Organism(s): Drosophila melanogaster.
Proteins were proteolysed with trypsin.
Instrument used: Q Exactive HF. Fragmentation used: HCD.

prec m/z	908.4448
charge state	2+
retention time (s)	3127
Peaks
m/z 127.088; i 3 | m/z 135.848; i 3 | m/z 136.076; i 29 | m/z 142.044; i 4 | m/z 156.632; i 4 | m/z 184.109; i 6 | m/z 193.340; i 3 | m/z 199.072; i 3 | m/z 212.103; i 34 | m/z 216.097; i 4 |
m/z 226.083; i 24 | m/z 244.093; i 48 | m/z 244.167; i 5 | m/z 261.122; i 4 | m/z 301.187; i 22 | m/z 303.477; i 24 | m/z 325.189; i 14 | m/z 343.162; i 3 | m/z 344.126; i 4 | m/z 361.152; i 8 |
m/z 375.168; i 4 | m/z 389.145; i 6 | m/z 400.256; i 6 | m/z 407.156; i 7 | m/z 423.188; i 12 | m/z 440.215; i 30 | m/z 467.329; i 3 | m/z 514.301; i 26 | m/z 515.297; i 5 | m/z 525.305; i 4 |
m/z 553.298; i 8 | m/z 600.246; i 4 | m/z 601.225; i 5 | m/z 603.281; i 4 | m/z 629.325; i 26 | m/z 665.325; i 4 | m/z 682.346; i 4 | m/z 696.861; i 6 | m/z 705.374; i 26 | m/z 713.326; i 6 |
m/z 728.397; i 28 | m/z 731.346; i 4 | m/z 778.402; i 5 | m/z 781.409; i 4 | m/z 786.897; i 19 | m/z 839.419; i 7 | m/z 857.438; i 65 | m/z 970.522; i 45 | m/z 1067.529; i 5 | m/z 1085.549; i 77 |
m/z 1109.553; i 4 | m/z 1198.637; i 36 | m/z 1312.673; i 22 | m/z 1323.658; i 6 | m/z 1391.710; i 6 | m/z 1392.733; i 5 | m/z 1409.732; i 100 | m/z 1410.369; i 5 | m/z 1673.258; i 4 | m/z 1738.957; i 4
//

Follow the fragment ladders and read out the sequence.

Precursor m/z 908.4448 at 2+ works out to 1814.875 Da neutral mass.

The y series is read from the C-terminus and starts from water plus a proton (19.018):
y2 244.167: +225.149 = tentatively K + P, order unknown
y3 301.187: +57.020 = G
y4 400.256: +99.069 = V
y ion 514.301: +114.045 = a gap consistent with N, or G + G
y ion 629.325: +115.024 = D
y ion 728.397: +99.072 = V
y ion 857.438: +129.041 = E
y ion 970.522: +113.084 = L/I
y ion 1085.549: +115.027 = D
y ion 1198.637: +113.088 = L/I
y ion 1312.673: +114.036 = N
y ion 1409.732: +97.059 = P
Last y -> MH+ (whole peptide): 406.15 = a gap, left open

The b ions, taken from the N-terminus, build up from a proton (1.007):
b2 244.093: +243.086 = tentatively D + Q, or E + N, or G + W, order unknown
b3 407.156: +163.063 = Y
b ion 731.346: +324.190 = a gap, left open

Putting the steps together: [gap 243.086]YPNLDLEVD[gap 114.045]VG[gap 225.149]. This is not a full sequence. L stands for leucine or isoleucine, which have the same mass.

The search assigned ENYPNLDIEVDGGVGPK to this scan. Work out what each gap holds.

EN weighs 243.086, for the gap of 243.086.
GG weighs 114.043, for the gap of 114.045.
PK weighs 225.148, for the gap of 225.149.
Its calculated mass is 1814.869 Da, and the precursor gives 1814.875.

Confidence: 99%
Marked peaks: 136.076: Imm-Y, 184.109: int(PN-CO), 212.103: int(PN), 216.097: a2, 226.083: b2-H2O, 244.093: b2, 244.167: y2, 261.122: int(YP), 301.187: y3, 325.189: int(PNL), 343.162: int(NLD), 375.168: int(NYP), 389.145: b3-H2O, 400.256: y4, 407.156: b3, 440.215: int(PNLD), 514.301: y6, 553.298: int(PNLDI), 600.246: b5-H2O, 601.225: b5-NH3, 629.325: y7, 682.346: int(PNLDIE), 696.861: y14-NH3(2+), 705.374: y14(2+), 713.326: b6-H2O, 728.397: y8, 731.346: b6, 786.897: y15(2+), 839.419: y9-H2O, 857.438: y9, 970.522: y10, 1067.529: y11-H2O, 1085.549: y11, 1198.637: y12, 1312.673: y13, 1391.710: y14-H2O, 1409.732: y14